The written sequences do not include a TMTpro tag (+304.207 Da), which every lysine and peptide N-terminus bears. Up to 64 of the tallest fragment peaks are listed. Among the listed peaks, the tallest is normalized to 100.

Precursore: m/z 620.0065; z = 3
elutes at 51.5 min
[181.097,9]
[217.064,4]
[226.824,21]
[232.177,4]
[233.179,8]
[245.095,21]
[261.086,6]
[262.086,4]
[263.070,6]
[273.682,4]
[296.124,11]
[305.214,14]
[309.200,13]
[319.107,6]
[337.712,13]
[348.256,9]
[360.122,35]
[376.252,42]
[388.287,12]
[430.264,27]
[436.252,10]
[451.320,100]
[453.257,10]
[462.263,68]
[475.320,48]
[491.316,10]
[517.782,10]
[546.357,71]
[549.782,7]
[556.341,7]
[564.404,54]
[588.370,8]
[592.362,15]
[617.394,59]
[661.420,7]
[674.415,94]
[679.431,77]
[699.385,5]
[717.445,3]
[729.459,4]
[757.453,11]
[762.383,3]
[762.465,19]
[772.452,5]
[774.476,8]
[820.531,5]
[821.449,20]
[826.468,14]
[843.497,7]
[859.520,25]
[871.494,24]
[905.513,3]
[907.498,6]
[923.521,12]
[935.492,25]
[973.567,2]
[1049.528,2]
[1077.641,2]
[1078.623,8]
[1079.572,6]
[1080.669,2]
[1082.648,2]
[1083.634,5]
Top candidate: AVAAGM[+15.9949]NPM[+15.9949]DLK
Posterior probability: 0.99
Monoisotopic mass: 1856.9985 Da
Precursor mass error: -0.5 ppm
Explained intensity: 79%
Cleavages seen: 11 of 11
Order not shown by the fragments: none
Peak annotations:
* 451.320 = y1
* 564.404 = y2
* 679.431 = y3
* 826.468 = y4
* 923.521 = y5
* 462.263 = y5++
* 376.252 = b1
* 475.320 = b2
* 546.357 = b3
* 617.394 = b4
* 674.415 = b5
* 821.449 = b6
* 935.492 = b7
* 661.420 = y3-H2O
* 762.465 = y4-CH4SO
* 859.520 = y5-CH4SO
* 905.513 = y5-H2O
* 430.264 = y5-CH4SO++
* 453.257 = y5-H2O++
* 973.567 = y6-CH4SO
* 757.453 = b6-CH4SO
* 871.494 = b7-CH4SO
* 348.256 = a1
* 907.498 = a7
* 245.095 = int(PM[+15.9949])
* 262.086 = int(M[+15.9949]N)
* 263.070 = int(M[+15.9949]D)
* 319.107 = int(GM[+15.9949]N)
* 360.122 = int(PM[+15.9949]D)
* 305.214 = cleaved tag

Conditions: The proteins had been digested by trypsin. For these measurements the instrument was Orbitrap Fusion Lumos.